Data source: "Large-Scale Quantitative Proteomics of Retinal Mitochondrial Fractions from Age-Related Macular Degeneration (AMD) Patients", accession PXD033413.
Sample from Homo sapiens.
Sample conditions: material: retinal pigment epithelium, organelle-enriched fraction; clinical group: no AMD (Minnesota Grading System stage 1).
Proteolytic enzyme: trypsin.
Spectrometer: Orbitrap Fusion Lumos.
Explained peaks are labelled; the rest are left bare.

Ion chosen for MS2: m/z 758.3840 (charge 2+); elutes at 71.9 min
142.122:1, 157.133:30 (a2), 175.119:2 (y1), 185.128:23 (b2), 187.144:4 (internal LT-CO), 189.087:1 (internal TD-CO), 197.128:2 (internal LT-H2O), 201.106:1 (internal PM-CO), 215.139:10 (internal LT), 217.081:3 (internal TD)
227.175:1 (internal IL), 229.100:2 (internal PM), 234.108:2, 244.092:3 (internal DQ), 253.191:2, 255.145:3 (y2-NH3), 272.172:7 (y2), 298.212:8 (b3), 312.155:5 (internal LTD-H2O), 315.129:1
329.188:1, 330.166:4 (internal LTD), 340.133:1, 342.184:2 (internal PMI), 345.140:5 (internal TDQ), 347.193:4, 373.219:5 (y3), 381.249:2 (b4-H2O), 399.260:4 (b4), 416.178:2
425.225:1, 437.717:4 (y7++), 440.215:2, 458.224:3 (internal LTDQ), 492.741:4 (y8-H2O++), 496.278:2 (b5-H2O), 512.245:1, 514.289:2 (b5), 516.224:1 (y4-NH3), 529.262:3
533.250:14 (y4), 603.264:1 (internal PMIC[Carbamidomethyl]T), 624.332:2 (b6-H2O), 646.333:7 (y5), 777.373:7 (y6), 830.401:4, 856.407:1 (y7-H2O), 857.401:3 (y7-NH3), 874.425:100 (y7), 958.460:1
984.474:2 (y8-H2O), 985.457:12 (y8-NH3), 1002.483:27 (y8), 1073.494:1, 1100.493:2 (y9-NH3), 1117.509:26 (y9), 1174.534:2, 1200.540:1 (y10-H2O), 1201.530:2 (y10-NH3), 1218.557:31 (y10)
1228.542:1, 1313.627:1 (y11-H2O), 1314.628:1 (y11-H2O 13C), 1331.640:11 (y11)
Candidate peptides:
- AILTDQPMIC[Carbamidomethyl]TPR, 0.99
Modified residues: carbamidomethylation on C10
Formula: C64H110N18O20S2
Monoisotopic mass: 1514.7585 Da
Mass error: -3.3 ppm
Intensity explained: 93%
Bonds covered: 11 of 12
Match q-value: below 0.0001
Source protein: Retinol dehydrogenase 10 (RDH10, Q8IZV5)
Organism: Homo sapiens
Neutral mass: 1514.753 Da
Residues the ladder does not order: A1-I2